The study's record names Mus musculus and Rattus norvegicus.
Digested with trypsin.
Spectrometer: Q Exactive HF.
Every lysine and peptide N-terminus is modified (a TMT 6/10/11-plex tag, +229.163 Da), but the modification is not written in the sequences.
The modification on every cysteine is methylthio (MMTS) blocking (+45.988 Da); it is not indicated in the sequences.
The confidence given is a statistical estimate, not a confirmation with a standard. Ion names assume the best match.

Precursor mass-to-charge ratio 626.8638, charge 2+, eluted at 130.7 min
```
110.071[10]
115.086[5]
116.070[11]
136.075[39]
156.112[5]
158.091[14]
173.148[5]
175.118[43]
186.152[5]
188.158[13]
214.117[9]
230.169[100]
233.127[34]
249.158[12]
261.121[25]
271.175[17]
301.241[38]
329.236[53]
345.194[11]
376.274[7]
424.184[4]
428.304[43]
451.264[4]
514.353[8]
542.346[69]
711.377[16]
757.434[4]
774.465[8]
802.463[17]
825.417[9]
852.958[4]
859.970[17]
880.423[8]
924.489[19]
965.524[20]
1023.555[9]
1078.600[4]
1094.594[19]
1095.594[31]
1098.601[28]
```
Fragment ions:
136.075 → imm Y
158.091 → y1-NH3
175.118 → y1
214.117 → VN internal
230.169 → intact tag
233.127 → PY-CO internal
261.121 → PY internal
271.175 → y2-NH3
301.241 → a1
329.236 → b1
424.184 → PYY internal
428.304 → b2
451.264 → y3
514.353 → a3
542.346 → b3
711.377 → y5
774.465 → a5
802.463 → b5
825.417 → y6
924.489 → y7
965.524 → b6
1078.600 → b7
Peptide matches:
1) VVNPYYLR [0.99]
Mods: only the fixed ones
Intensity explained: 74%
Bonds covered: 6 of 7
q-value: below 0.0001
Measured neutral mass: 1251.713 Da
Order not shown by the fragments: P4-Y5